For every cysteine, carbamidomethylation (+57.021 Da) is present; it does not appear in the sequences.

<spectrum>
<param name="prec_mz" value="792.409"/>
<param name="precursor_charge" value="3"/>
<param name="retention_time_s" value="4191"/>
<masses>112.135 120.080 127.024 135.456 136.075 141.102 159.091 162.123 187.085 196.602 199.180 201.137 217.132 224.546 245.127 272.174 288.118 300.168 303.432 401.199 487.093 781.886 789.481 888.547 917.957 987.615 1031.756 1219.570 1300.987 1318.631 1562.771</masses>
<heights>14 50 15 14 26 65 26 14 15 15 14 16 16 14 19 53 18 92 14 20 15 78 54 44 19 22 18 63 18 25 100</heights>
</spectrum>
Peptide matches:
1. IWLESALPFVGSDAAGEEIKDK (low, 60%)
Observed mass: 2374.205 Da
Fragment ions: y12+ at 1219.570, y13+ +V at 1318.631, y15+ +PF at 1562.771, y15++ at 781.886, b2+ +IW at 300.168, y7-NH3++ at 401.199, a2+ at 272.174, int PF-CO at 217.132, int PF at 245.127, int ESA at 288.118, immonium F at 120.080, immonium W at 159.091

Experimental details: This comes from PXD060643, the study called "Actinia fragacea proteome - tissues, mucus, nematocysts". Sample organism: Actinia fragacea. The sample: extract: SDT buffer protein extract, trypsin digest. enzyme=trypsin. Acquisition was done on Q Exactive HF.